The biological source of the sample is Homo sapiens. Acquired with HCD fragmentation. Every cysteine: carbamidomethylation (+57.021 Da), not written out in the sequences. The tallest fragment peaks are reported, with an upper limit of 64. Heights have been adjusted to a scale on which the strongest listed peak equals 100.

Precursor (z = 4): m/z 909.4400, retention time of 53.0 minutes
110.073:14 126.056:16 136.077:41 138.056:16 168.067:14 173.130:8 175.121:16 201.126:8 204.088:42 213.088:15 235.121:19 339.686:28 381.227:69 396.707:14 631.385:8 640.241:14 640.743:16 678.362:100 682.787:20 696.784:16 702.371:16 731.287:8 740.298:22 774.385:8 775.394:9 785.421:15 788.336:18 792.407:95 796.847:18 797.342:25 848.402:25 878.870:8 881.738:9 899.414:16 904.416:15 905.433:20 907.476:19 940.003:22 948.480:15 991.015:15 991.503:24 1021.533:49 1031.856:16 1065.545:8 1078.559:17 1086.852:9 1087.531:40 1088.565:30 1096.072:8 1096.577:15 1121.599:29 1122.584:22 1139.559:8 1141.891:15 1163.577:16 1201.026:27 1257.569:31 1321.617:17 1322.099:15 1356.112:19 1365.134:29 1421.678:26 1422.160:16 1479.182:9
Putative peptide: PYCGWDQGRCISIYSSERSVLQSINPAEPHK (confidence 90%)
Chemical formula: C157H240N46O50S2
Matched intensity: 45%
Backbone bonds with an ion: 8 of 30
From protein: Semaphorin-7A (SEMA7A, O75326)
Location: 509-539
Protein's organism: Homo sapiens
Residues the ladder does not order: P1-C10, S12-I13, S15-Q22, S23-I24, P26-E28, P29-K31
Peak labels:
immonium H: 110.073
immonium Y: 136.077
int IS-28: 173.130
int IS: 201.126
int PH: 235.121
y6(2+): 339.686
y3: 381.227
y7(2+): 396.707
b10(2+): 640.743
y6: 678.362
y7-18: 774.385
b13-18(2+): 788.336
y7: 792.407
b13(2+): 797.342
b14(2+): 878.870
b22(3+): 881.738
y17(2+): 940.003
y18(2+): 1021.533
y20(2+): 1121.599
b22(2+): 1322.099
b24(2+): 1422.160
b25(2+): 1479.182